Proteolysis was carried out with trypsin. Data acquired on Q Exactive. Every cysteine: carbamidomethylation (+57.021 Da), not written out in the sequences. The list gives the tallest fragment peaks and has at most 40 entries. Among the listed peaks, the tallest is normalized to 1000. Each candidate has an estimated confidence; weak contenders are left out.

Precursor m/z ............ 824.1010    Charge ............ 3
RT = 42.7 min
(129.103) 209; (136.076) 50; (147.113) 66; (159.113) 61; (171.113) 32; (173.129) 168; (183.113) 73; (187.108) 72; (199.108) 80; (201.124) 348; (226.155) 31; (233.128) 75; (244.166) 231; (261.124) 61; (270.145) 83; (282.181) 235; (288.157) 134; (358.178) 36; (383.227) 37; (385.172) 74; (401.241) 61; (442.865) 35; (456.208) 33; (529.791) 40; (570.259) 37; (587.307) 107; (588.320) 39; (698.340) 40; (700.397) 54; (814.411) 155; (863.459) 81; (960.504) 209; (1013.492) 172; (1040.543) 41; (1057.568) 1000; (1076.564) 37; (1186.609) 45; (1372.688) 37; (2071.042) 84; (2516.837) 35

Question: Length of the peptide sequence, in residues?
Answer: Length: 23 residues.

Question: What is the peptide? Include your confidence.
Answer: LSVTPTGEANKSVEPPYISQQPK [confident, 99%]

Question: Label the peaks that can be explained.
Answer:
- 147.113: y1
- 244.166: y2
- 587.307: y5
- 700.397: y6
- 863.459: y7
- 960.504: y8
- 1057.568: y9
- 1186.609: y10
- 1372.688: y12
- 201.124: b2
- 401.241: b4
- 129.103: y1-H2O
- 226.155: y2-H2O
- 1040.543: y9-NH3
- 183.113: b2-H2O
- 282.181: b3-H2O
- 383.227: b4-H2O
- 173.129: a2
- 159.113: int(SV-CO)
- 171.113: int(TP-CO)
- 187.108: int(SV)
- 199.108: int(TP)
- 233.128: int(PY-CO)
- 261.124: int(PY)
- 270.145: int(SVT-H2O)
- 288.157: int(SVT)
- 358.178: int(PPY)
- 385.172: int(PTGE)
- 456.208: int(PTGEA)
- 136.076: imm(Y)

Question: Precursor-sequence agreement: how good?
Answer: Theoretical m/z = 824.0990, thus error = +2.4 ppm.

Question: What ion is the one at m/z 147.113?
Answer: m/z: 147.113 | Ion: y1 | Description: the last residue (K), charge 1+

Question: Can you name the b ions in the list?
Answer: b2 and b4.